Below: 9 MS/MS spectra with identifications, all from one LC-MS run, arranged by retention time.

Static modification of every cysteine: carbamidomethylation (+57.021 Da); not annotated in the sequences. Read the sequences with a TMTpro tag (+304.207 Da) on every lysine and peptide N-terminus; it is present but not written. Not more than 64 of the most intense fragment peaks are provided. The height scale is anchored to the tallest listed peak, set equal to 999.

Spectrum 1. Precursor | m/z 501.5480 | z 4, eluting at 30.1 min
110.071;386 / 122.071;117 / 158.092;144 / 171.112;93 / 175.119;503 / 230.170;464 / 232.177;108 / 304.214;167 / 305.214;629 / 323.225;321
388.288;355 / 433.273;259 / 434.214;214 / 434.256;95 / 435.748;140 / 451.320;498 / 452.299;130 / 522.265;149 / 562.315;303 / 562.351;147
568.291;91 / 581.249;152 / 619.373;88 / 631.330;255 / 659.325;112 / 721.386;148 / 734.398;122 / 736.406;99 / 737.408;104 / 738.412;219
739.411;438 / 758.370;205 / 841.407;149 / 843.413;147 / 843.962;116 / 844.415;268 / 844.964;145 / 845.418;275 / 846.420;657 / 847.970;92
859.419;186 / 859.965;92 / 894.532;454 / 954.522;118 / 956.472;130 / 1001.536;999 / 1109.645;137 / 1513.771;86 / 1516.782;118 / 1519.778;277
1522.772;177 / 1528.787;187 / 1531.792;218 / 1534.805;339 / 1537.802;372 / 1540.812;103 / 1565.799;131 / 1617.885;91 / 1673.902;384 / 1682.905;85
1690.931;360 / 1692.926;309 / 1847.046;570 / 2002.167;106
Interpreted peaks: {"158.092": "y1-NH3", "175.119": "y1", "304.214": "y2++", "305.214": "cleaved tag", "433.273": "b1", "562.315": "b2", "894.532": "y5", "1109.645": "b4"}
Ranked matches:
1. QEKDGTEKR	90%
Bond coverage: 5 of 8
Neutral mass: 2002.163 Da

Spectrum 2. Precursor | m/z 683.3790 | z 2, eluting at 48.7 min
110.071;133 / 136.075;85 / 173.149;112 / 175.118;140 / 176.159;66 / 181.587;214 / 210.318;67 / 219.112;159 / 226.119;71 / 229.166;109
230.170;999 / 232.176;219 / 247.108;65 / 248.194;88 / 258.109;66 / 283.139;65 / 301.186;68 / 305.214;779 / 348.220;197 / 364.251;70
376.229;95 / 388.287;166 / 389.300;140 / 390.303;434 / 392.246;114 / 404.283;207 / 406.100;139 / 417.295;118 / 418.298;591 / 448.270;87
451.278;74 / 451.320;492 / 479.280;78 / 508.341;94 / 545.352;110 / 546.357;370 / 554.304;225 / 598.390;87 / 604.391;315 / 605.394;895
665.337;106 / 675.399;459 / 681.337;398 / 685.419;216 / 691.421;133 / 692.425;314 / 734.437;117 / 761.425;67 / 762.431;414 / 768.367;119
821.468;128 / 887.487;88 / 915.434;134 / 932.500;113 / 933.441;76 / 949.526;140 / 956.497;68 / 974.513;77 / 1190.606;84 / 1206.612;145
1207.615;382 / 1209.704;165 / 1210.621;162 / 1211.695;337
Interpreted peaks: {"305.214": "cleaved tag", "364.251": "a1", "392.246": "b1", "451.278": "a2", "451.320": "y1", "479.280": "b2", "598.390": "y2", "681.337": "b4", "685.419": "y3", "768.367": "b5", "887.487": "y5", "915.434": "b6", "956.497": "y6-H2O", "974.513": "y6"}
Ranked matches:
1. SSSDSFK	99%
Bond coverage: 5 of 6
Neutral mass: 1364.743 Da
Further peaks fit a co-eluting peptide: IQESPGK (2+), giving y2 508.341, b2 546.357, y3 605.394, b3 675.399, y4 692.425, b4 762.431, y5 821.468, y6 949.526

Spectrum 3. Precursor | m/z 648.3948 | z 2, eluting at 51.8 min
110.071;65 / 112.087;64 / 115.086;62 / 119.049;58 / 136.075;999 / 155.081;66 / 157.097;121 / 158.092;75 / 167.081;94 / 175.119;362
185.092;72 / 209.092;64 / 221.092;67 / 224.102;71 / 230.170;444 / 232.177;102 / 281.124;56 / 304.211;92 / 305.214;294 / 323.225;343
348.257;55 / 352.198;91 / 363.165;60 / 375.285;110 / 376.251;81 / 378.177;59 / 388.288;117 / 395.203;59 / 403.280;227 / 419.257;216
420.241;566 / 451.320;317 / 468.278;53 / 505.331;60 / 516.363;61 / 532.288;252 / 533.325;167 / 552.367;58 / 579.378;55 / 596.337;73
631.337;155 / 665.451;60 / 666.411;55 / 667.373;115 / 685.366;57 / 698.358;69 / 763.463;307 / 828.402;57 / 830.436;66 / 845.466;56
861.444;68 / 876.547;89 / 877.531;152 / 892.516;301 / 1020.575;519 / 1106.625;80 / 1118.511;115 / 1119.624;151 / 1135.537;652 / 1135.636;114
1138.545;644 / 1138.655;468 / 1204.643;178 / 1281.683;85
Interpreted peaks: {"305.214": "cleaved tag", "420.241": "b1", "451.320": "y1", "505.331": "a2", "533.325": "b2", "579.378": "y3", "666.411": "y4", "763.463": "y5", "845.466": "b6", "876.547": "y6"}
Ranked matches:
1. DLPSAGK	95%
Bond coverage: 5 of 6
Neutral mass: 1294.775 Da

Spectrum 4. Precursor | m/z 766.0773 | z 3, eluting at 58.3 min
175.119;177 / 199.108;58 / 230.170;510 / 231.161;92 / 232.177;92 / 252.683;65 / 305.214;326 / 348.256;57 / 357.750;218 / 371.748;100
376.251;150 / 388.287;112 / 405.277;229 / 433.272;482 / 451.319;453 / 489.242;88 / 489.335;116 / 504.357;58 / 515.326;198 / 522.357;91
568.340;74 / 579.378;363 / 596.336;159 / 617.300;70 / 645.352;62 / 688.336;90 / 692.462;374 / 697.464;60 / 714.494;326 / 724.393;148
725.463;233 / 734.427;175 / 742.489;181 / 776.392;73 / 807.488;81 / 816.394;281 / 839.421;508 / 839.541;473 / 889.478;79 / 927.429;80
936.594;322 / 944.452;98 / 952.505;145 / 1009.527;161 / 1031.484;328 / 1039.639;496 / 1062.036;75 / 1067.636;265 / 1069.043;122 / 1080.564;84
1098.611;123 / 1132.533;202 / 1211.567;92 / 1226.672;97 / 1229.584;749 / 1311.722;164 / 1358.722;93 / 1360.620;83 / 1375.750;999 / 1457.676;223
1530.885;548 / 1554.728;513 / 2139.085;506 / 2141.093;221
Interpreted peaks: {"175.119": "y1", "231.161": "b1++", "305.214": "cleaved tag", "371.748": "b4++", "489.242": "y4", "504.357": "a2", "515.326": "b2-NH3", "617.300": "y5", "688.336": "y6", "714.494": "a4", "725.463": "b4-NH3", "742.489": "b4", "816.394": "y8", "839.541": "b5", "927.429": "y9-NH3", "936.594": "b6", "944.452": "y9", "1031.484": "y10", "1039.639": "a7", "1067.636": "b7", "1132.533": "y11", "1211.567": "y12-H2O", "1229.584": "y12", "1360.620": "y13", "1457.676": "y14", "1554.728": "y15"}
Ranked matches:
1. RAPLPPMPTSQGAAQGQER	99%
Bond coverage: 13 of 18
Neutral mass: 2295.210 Da
Further peaks fit a co-eluting peptide: QYQDLGAK (2+), giving y1 451.319, y2 522.357, y3 579.378, b2 596.336, y4 692.462, b3 724.393, y5 807.488, b4 839.421, b5 952.505, b6 1009.527, b7 1080.564, y7 1098.611

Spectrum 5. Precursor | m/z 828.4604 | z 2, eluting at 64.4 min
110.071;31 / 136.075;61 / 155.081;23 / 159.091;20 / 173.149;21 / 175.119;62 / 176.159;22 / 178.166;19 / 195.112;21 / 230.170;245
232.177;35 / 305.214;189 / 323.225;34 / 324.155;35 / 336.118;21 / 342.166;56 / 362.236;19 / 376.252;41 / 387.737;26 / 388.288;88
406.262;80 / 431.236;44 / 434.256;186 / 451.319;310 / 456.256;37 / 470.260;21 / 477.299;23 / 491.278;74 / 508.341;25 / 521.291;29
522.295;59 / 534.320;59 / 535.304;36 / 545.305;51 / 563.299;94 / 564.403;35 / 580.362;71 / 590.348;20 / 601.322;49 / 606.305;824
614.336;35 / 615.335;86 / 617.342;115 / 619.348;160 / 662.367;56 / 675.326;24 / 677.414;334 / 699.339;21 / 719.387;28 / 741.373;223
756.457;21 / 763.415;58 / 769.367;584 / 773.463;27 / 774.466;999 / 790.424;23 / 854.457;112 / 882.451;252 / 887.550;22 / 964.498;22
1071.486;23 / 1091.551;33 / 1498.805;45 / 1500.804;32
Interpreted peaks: {"136.075": "immonium Y", "195.112": "internal PP", "305.214": "cleaved tag", "324.155": "internal PPE", "336.118": "internal GDY", "387.737": "y4++", "406.262": "a1", "434.256": "b1", "451.319": "y1", "491.278": "b2", "580.362": "y2", "606.305": "b3", "677.414": "y3", "741.373": "a4", "756.457": "y4-H2O", "769.367": "b4", "774.466": "y4", "854.457": "a5", "882.451": "b5", "887.550": "y5"}
Ranked matches:
1. EGDYIPPEK	99%
Bond coverage: 8 of 8
Neutral mass: 1654.906 Da

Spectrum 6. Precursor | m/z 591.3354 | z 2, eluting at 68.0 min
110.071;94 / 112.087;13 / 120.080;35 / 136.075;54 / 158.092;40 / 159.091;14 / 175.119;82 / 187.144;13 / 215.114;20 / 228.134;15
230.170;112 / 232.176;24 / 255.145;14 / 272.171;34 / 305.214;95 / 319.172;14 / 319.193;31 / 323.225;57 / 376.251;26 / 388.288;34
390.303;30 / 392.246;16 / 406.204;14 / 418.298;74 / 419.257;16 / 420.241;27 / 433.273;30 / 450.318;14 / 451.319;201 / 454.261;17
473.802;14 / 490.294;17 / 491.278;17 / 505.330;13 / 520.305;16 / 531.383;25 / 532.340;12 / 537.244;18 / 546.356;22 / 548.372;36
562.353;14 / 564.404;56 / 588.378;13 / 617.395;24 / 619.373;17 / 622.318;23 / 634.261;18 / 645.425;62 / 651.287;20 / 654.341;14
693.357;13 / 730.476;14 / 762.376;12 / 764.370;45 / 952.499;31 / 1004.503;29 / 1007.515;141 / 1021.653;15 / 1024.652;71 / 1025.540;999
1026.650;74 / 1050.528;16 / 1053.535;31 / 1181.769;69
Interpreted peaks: {"112.087": "immonium R-NH3", "158.092": "y1-NH3", "175.119": "y1", "215.114": "y2-NH3", "305.214": "cleaved tag", "319.172": "y3", "390.303": "a1", "406.204": "y4", "418.298": "b1", "531.383": "b2", "537.244": "y5", "634.261": "y6-NH3", "645.425": "b3", "651.287": "y6", "764.370": "y7"}
Ranked matches:
1. ILNMSSGR	90%
Bond coverage: 6 of 7
Neutral mass: 1180.656 Da

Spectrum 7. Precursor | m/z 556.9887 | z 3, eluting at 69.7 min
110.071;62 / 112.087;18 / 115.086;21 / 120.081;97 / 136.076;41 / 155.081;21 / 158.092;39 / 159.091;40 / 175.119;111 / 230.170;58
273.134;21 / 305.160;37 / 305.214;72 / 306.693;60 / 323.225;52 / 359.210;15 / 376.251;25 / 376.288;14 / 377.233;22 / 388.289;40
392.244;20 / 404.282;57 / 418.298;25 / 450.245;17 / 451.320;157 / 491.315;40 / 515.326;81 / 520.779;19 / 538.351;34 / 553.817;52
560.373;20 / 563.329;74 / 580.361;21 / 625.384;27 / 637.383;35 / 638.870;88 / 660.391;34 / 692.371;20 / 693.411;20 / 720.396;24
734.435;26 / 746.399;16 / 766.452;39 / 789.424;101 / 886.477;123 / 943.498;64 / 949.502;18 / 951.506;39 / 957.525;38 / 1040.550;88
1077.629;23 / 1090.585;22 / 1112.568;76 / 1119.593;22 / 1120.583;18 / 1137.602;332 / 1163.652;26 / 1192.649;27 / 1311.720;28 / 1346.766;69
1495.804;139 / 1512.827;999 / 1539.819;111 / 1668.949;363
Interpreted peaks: {"112.087": "immonium R-NH3", "120.081": "immonium F", "158.092": "y1-NH3", "175.119": "y1", "305.160": "y2-NH3", "305.214": "cleaved tag", "306.693": "b3-NH3++", "376.251": "b1", "392.244": "b5++", "450.245": "y4", "515.326": "b2-NH3", "520.779": "y10++", "553.817": "b8++", "563.329": "y5", "638.870": "b10++", "692.371": "y6", "766.452": "b5-NH3", "789.424": "y7", "886.477": "y8", "943.498": "y9", "1040.550": "y10", "1119.593": "y11-H2O", "1120.583": "y11-NH3", "1137.602": "y11", "1668.949": "precursor"}
Ranked matches:
1. ARPPGPPELGAFR	99%
Bond coverage: 11 of 12
Neutral mass: 1667.944 Da

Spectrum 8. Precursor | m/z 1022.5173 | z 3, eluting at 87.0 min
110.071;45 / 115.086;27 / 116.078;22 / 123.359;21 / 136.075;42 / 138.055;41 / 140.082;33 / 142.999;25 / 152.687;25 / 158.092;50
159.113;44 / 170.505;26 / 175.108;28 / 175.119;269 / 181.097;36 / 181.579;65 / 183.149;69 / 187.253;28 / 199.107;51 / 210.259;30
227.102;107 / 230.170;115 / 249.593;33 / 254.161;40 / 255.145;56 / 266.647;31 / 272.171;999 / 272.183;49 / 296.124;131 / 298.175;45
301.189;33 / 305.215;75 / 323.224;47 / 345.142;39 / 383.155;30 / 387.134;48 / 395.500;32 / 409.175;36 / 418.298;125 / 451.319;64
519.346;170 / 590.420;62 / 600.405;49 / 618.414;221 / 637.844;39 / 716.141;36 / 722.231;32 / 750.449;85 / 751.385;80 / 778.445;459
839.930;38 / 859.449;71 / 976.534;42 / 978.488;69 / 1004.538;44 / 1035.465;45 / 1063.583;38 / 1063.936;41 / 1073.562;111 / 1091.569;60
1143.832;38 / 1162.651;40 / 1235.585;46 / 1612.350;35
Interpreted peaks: {"158.092": "y1-NH3", "175.119": "y1", "199.107": "internal PE-CO", "227.102": "internal PE", "254.161": "y2-H2O", "255.145": "y2-NH3", "272.171": "y2", "298.175": "internal PLS", "305.215": "cleaved tag", "345.142": "internal TGAD", "387.134": "internal CPE", "418.298": "b1", "519.346": "b2", "590.420": "a3", "600.405": "b3-H2O", "618.414": "b3", "750.449": "a4", "778.445": "b4", "1004.538": "b6", "1035.465": "y11", "1063.583": "a7", "1073.562": "b7-H2O", "1091.569": "b7", "1235.585": "y13"}
Ranked matches:
1. LTVCPESVQPLSSQSLSASSSTGADPR	90%
Bond coverage: 10 of 26
Neutral mass: 3064.530 Da

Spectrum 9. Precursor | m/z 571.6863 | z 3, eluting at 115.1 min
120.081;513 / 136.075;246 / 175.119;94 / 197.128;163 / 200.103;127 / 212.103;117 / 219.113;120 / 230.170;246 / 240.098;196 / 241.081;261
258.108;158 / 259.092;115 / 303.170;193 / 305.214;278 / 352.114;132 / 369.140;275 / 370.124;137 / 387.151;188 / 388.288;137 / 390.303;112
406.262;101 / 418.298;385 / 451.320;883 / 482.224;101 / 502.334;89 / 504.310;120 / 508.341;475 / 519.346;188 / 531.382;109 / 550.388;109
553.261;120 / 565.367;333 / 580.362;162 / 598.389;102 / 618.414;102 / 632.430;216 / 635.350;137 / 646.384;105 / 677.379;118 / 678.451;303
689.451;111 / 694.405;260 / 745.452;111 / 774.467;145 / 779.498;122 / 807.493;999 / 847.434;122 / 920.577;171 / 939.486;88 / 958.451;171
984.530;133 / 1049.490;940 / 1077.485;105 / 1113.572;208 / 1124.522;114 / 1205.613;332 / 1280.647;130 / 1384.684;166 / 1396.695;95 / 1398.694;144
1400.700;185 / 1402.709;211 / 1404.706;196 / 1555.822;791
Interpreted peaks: {"120.081": "immonium F", "305.214": "cleaved tag", "390.303": "a1", "418.298": "b1", "451.320": "y1", "565.367": "b2", "580.362": "y2", "677.379": "y3-NH3", "678.451": "b3", "694.405": "y3", "779.498": "a4", "807.493": "b4", "920.577": "b5"}
Ranked matches:
1. LFLEIVNEK	99%
Bond coverage: 8 of 8
Neutral mass: 1712.037 Da

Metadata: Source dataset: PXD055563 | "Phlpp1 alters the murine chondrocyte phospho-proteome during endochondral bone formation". In terms of species, the sample is from Mus musculus. Conditions of this sample: material: chondrocytes; extract: total protein (unenriched); fraction: 04. The peptides result from digestion with trypsin. Mass spectrometer: Orbitrap Fusion Lumos.